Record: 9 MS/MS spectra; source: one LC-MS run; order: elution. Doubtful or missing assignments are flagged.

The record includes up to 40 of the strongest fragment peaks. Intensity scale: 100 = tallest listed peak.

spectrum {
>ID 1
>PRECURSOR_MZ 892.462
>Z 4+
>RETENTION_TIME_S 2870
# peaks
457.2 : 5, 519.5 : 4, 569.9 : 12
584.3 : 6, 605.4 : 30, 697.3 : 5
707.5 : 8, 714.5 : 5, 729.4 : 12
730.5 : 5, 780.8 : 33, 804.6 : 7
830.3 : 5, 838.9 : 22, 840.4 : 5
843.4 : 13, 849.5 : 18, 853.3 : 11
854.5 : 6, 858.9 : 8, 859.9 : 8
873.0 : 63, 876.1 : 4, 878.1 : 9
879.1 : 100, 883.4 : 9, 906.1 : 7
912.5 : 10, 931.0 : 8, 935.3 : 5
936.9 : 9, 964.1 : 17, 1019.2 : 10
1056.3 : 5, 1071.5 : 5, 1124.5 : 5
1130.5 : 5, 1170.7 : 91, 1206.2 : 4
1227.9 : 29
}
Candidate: (tmt)-TLSPTPASATAPTSQGIPTS(ph)DEESTPK(tmt)K(tmt)
Est. probability: 35%
Alternatives: (tmt)-TLSPTPASATAPTSQGIPTSDEEST(ph)PK(tmt)K(tmt) (confidence 35%); (tmt)-TLSPTPASATAPTSQGIPT(ph)SDEESTPK(tmt)K(tmt) (confidence 10%); (tmt)-TLSPTPASATAPTSQGIPTSDEES(ph)TPK(tmt)K(tmt) (confidence 5%)
Neutral mass: 3565.819 Da
Peak identities for the first candidate: y11^2 = 879.1, y13^2 = 964.1, y17^2 = 1170.7, y18^2 = 1206.2, b11 = 1227.9, b16^2 = 849.5, y11-H3PO4^2 = 830.3, y14-H2O^2 or y5 = 1019.2

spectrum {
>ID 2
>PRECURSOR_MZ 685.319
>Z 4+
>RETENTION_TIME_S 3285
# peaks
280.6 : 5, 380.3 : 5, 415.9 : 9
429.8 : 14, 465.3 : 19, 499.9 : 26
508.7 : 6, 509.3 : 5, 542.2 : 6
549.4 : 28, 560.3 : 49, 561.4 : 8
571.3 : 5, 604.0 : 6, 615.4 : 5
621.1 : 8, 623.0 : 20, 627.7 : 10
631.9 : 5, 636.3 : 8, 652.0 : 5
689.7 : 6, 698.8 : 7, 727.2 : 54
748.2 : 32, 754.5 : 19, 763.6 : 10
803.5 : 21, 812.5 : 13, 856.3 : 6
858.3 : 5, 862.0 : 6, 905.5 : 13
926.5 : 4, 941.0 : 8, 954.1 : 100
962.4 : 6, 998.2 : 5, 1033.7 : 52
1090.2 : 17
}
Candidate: (tmt)-HTFSGVASVESS(ph)S(ph)GEAFHVGK(tmt)
Est. probability: 40%
Alternatives: (tmt)-HTFSGVASVES(ph)SS(ph)GEAFHVGK(tmt) (confidence 15%); (tmt)-HTFSGVASVES(ph)S(ph)SGEAFHVGK(tmt) (confidence 15%); (tmt)-HTFSGVAS(ph)VESS(ph)SGEAFHVGK(tmt) (confidence 10%)
Neutral mass: 2737.247 Da
Peak identities for the first candidate: y9^2 = 621.1, y11^2 = 748.2, y12^2 = 812.5, y14^2 = 905.5, y15^2 = 941.0, y15^3 = 627.7, b3 = 615.4, b5^2 = 380.3, b6 = 858.3, b6^2 = 429.8, b7^2 = 465.3, b10^2 = 623.0, b15^2 = 926.5, y11-H3PO4^2 = 698.8, y12-H2O^2 = 803.5, y14-H3PO4^2 = 856.3, b8-H2O^2 or y7-H2O^2 = 499.9, y12-H3PO4^2 or b19-H2O^3 = 763.6

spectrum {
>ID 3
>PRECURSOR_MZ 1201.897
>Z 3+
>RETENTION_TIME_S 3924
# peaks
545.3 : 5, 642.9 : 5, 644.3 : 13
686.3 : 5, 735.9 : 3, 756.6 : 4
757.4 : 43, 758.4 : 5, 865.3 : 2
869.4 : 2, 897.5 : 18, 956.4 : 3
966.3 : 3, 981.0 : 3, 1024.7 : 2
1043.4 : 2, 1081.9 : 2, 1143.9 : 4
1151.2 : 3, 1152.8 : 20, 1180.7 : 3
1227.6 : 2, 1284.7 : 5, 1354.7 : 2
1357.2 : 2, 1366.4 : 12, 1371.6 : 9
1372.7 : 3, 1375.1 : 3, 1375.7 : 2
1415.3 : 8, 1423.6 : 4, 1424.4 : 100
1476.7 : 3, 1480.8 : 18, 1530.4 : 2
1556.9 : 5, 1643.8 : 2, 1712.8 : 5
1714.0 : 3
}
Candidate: (tmt)-DSLVLPPTQSSSDSS(ph)PPEVSGPSSSQM(ox)SMK(tmt)
Est. probability: 50%
Alternatives: (tmt)-DSLVLPPTQSSSDSS(ph)PPEVSGPSSSQMSM(ox)K(tmt) (confidence 45%)
Neutral mass: 3602.669 Da
Peak identities for the first candidate: y5 = 869.4, y6 = 956.4, y7 = 1043.4, y10 = 1284.7, y10^2 = 642.9, y11 = 1371.6, y11^2 = 686.3, y12^2 = 735.9, y15^2 = 897.5, y16^2 = 981.0, y18^2 = 1081.9, y25^2 = 1424.4, y26^2 = 1480.8, y27^2 = 1530.4, b3 = 545.3, b4 = 644.3, b5 = 757.4, b9 = 1180.7, b11 = 1354.7, b13 = 1556.9, b14 = 1643.8, y24-H2O^2 = 1366.4, y25-H2O^2 = 1415.3, b15-H3PO4 = 1712.8, b5+i = 758.4, y11+i = 1372.7, b15-H3PO4+i = 1714.0

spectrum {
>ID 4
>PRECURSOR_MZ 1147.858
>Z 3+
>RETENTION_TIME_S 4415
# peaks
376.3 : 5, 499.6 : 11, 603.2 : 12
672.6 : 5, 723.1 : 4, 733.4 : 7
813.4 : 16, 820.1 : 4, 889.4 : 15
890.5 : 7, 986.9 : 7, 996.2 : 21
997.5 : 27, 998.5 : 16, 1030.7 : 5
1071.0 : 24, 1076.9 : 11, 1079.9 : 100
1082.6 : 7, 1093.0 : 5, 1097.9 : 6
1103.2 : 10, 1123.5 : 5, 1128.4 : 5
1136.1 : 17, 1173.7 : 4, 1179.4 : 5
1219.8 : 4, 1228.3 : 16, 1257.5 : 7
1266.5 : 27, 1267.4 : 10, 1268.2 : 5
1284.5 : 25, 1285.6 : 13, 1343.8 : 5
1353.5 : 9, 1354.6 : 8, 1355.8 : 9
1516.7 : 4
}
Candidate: (tmt)-M(ox)QNNSS(ph)PSIS(ph)PNTSFTSDGSPSPLGGIK(tmt)
Est. probability: 40%
Alternatives: (tmt)-M(ox)QNNSSPS(ph)IS(ph)PNTSFTSDGSPSPLGGIK(tmt) (confidence 15%); (tmt)-M(ox)QNNSS(ph)PS(ph)ISPNTSFTSDGSPSPLGGIK(tmt) (confidence 5%); (tmt)-M(ox)QNNS(ph)SPSIS(ph)PNTSFTSDGSPSPLGGIK(tmt) (confidence 5%)
Neutral mass: 3440.552 Da
Peak identities for the first candidate: y1 = 376.3, y4 = 603.2, y6 = 813.4, y8 = 997.5, y8^2 = 499.6, y12 = 1343.8, y12^2 = 672.6, y13^2 = 723.1, y18^2 = 996.2, y19^2 = 1079.9, y20^2 = 1136.1, y22^2 = 1228.3, b4 = 733.4, b9 = 1284.5, y10-H2O = 1123.5, y18-H2O^2 = 986.9, y19-H3PO4^2 = 1030.7, b6-H3PO4 = 889.4, b10-H3PO4 = 1353.5, y19-NH3^2 or y19-H2O^2 = 1071.0, b9-H2O or b22-H3PO4^2 = 1266.5, y8+i = 998.5, b9+i = 1285.6

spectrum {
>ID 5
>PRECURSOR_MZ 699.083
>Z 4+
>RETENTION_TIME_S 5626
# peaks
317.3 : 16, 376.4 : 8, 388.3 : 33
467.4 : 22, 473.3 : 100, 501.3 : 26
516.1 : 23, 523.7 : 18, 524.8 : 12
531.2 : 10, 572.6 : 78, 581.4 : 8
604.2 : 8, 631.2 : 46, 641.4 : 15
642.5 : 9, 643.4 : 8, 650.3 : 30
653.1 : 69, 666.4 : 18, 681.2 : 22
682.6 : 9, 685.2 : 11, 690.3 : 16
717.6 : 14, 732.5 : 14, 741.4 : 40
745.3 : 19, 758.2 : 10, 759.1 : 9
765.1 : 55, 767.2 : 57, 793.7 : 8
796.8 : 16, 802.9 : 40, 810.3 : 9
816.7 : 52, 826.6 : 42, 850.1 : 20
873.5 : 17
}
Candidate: (tmt)-LSAITM(ox)ALQYGS(ph)ESEEDAALAAAR
Est. probability: 40%
Alternatives: (tmt)-LSAITM(ox)ALQYGSES(ph)EEDAALAAAR (confidence 30%); (tmt)-LS(ph)AITM(ox)ALQYGSESEEDAALAAAR (confidence 10%); (tmt)-LSAITM(ox)ALQY(ph)GSESEEDAALAAAR (confidence 5%)
Neutral mass: 2792.303 Da
Peak identities for the first candidate: y3 = 317.3, y4 = 388.3, y6 = 572.6, y8 = 758.2, y15^2 = 810.3, b12-H3PO4^2 = 732.5, a3 = 473.3, y5 or b3 = 501.3

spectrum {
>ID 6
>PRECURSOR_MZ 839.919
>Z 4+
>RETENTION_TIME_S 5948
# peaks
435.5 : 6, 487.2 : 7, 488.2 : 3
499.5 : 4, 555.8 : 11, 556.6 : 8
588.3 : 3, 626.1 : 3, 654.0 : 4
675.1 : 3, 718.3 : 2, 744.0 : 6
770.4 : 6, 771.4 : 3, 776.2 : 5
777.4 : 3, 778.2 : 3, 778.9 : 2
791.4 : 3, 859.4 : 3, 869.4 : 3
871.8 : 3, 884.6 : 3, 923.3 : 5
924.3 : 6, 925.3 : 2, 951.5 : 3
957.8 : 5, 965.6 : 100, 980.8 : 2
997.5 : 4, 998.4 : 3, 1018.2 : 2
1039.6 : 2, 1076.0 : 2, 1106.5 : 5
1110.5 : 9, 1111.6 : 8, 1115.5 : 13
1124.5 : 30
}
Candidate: (tmt)-VVLGDGVQLPPGDYSTT(ph)PGGTLFSTTPGGTR
Est. probability: 50%
Alternatives: (tmt)-VVLGDGVQLPPGDYS(ph)TTPGGTLFSTTPGGTR (confidence 20%); (tmt)-VVLGDGVQLPPGDYST(ph)TPGGTLFSTTPGGTR (confidence 10%)
Neutral mass: 3355.647 Da
Peak identities for the first candidate: y5 = 487.2, y6 = 588.3, y9 = 923.3, y17^2 = 859.4, b6 = 770.4, b7 = 869.4, b8 = 997.5, b9^2 = 555.8, b9 or b20^2 = 1110.5, b6+i = 771.4

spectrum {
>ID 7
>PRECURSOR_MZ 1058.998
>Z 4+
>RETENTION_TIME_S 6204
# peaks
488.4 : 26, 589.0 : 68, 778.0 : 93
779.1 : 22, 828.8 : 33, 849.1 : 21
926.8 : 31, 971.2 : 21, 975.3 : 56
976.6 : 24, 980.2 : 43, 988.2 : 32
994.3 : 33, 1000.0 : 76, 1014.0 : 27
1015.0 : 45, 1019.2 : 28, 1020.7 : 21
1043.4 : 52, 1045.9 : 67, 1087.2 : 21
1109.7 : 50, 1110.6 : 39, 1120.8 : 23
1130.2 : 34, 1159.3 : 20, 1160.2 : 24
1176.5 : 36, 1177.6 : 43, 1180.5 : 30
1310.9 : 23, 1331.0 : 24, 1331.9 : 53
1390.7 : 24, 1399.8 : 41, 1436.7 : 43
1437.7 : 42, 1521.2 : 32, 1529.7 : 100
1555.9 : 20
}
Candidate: (tmt)-QTQFGGLNTPYPGGLNTPYPGGMTPGLMT(ph)PGTGELDMR
Est. probability: 45%
Alternatives: (tmt)-QTQFGGLNTPYPGGLNTPYPGGMT(ph)PGLMTPGTGELDMR (confidence 5%)
Neutral mass: 4231.963 Da
Peak identities for the first candidate: y9 = 975.3, y9^2 = 488.4, y14^2 = 778.0, y22^2 = 1180.5, b9 = 1176.5, b11 = 1436.7, b19-H2O^2 = 1109.7, b24-H2O^2 = 1331.0, y21-H2O^2 or y21-NH3^2 = 1120.8, b11+i = 1437.7

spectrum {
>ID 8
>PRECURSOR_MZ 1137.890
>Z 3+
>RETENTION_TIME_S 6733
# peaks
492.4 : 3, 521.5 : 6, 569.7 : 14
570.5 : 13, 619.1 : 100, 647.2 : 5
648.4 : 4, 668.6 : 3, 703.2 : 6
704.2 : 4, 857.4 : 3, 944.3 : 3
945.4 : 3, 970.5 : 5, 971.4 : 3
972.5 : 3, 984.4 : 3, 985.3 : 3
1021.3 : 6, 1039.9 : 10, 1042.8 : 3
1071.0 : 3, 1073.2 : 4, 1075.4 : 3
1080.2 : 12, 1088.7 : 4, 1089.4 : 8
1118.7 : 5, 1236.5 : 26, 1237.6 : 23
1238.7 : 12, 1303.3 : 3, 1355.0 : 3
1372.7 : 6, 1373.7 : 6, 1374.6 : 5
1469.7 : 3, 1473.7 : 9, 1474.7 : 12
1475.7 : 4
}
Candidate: (tmt)-EAEALLQSMGLTPES(ph)PIVPPPMS(ph)PSSK(tmt)
Est. probability: 75%
Alternatives: (tmt)-EAEALLQSMGLT(ph)PESPIVPPPMS(ph)PSSK(tmt) (confidence 5%)
Neutral mass: 3410.648 Da
Peak identities for the first candidate: y4 = 647.2, y6 = 945.4, y9 = 1236.5, y9^2 = 619.1, b7 = 984.4, b11 = 1372.7, b12 = 1473.7, y7-H3PO4 = 944.3, y9-H3PO4^2 = 569.7, b18-H3PO4^2 = 1039.9, b26-H3PO4^2 = 1469.7, b11+i = 1373.7

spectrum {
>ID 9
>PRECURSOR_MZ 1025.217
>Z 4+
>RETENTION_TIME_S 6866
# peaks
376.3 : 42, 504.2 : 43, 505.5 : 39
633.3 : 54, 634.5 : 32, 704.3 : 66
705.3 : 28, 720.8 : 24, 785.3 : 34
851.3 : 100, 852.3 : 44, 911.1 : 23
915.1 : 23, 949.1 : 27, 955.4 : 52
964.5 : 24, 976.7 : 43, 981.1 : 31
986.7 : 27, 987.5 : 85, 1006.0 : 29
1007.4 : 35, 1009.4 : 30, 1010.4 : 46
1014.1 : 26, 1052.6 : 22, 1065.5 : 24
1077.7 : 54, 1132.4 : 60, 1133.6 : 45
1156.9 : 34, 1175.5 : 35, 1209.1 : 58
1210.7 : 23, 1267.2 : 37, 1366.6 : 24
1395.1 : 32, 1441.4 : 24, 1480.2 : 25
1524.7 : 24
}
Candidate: (tmt)-ALGGEDS(ph)ENEEELGDEAM(ox)M(ox)ALDQSLASLFAEQK(tmt)
Est. probability: 85%
Mods: a TMT 6/10/11-plex tag on the N-terminus, phosphorylation on S7, oxidation on M18, oxidation on M19 and a TMT 6/10/11-plex tag on K33
Explained intensity: 39%
Neutral mass: 4096.839 Da
Residues whose order the peaks leave open: A1-E11, E12-L13, G14-M18, M19-A20, D22-S27
Peak identities: y1 = 376.3, y2 = 504.2, y3 = 633.3, y4 = 704.3, y5 = 851.3, y6 = 964.5, y15^2 = 949.1, y20^2 = 1209.1, b11^2 = 720.8, b20^2 = 1210.7, b21^2 = 1267.2, b18-H3PO4^2 = 1052.6, y4+i = 705.3, y5+i = 852.3

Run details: The sample was obtained from Homo sapiens. Sample conditions: strain: HEK293T; material: cells; extract: phosphopeptide enrichment (Fe-NTA); fraction: 6. Digest: trypsin. MS/MS on Orbitrap Fusion Lumos, fragmentation by CID. Low-resolution MS/MS; allow 0.5 m/z on fragment masses.